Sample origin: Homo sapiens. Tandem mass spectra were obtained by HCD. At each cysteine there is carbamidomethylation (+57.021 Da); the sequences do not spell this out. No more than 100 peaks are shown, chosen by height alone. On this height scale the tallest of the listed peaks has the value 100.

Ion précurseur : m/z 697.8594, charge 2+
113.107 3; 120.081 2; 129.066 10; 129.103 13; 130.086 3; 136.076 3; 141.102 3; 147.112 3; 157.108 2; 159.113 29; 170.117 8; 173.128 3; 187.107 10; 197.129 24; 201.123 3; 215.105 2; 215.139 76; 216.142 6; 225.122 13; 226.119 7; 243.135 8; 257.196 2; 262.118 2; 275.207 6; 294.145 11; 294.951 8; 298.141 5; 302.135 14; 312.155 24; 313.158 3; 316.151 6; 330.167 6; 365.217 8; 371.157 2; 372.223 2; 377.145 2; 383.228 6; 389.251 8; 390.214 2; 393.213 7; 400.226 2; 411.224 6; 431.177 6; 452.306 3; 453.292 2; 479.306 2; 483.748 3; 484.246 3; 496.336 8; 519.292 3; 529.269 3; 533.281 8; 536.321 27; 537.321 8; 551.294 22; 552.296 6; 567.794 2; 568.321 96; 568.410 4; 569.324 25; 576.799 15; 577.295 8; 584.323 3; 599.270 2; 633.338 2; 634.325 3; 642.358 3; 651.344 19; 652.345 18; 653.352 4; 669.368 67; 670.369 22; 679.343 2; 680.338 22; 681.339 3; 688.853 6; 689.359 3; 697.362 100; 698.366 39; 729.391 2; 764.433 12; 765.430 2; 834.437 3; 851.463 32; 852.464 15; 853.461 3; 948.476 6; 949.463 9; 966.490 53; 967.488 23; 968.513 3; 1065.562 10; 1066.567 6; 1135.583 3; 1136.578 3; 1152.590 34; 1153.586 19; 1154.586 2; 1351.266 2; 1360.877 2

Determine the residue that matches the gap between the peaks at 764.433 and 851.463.
They sit 87.030 apart, and that matches serine (S) (residue mass 87.032).

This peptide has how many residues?
12 residues long.

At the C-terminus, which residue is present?
Lysine, i.e. K.

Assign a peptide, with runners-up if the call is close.
#1 EISVDSLDFNKK [near certain, 99%]

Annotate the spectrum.
147.112 = y1 | 275.207 = y2 | 389.251 = y3 | 536.321 = y4 | 651.344 = y5 | 764.433 = y6 | 851.463 = y7 | 966.490 = y8 | 483.748 = y8²⁺ | 1065.562 = y9 | 533.281 = y9²⁺ | 1152.590 = y10 | 576.799 = y10²⁺ | 633.338 = y11²⁺ | 243.135 = b2 | 330.167 = b3 | 129.103 = y1-H2O | 130.086 = y1-NH3 | 257.196 = y2-H2O | 372.223 = y3-NH3 | 519.292 = y4-NH3 | 634.325 = y5-NH3 | 834.437 = y7-NH3 | 948.476 = y8-H2O | 949.463 = y8-NH3 | 567.794 = y10-H2O²⁺ | 225.122 = b2-H2O | 312.155 = b3-H2O | 411.224 = b4-H2O | 215.139 = a2 | 688.853 = prec-H2O²⁺ | 159.113 = internal-SV-CO | 173.128 = internal-IS-CO | 187.107 = internal-SV | 201.123 = internal-IS | 215.105 = internal-VD | 262.118 = internal-FN | 298.141 = internal-DSL-H2O | 302.135 = internal-SVD | 316.151 = internal-DSL | 377.145 = internal-DFN | 390.214 = internal-FNK | 431.177 = internal-DSLD | 120.081 = imm. F | 216.142 = a2+i | 313.158 = b3-H2O+i | 484.246 = y8²⁺+i | 537.321 = y4+i | 577.295 = y10²⁺+i | 689.359 = prec-H2O²⁺+i | 765.430 = y6+i | 852.464 = y7+i | 853.461 = y7+2i | 967.488 = y8+i | 1066.567 = y9+i | 1153.586 = y10+i | 1154.586 = y10+2i

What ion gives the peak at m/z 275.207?
Peak at m/z 275.207, assigned y2: the last 2 residues (KK), charge 1+.

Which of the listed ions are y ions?
y1, y2, y3, y4, y5, y6, y7, y8, y9, y10 and y11.

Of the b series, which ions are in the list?
b2 and b3.

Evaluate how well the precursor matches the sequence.
Compared with the calculated m/z (697.8617), the error amounts to -3.3 ppm.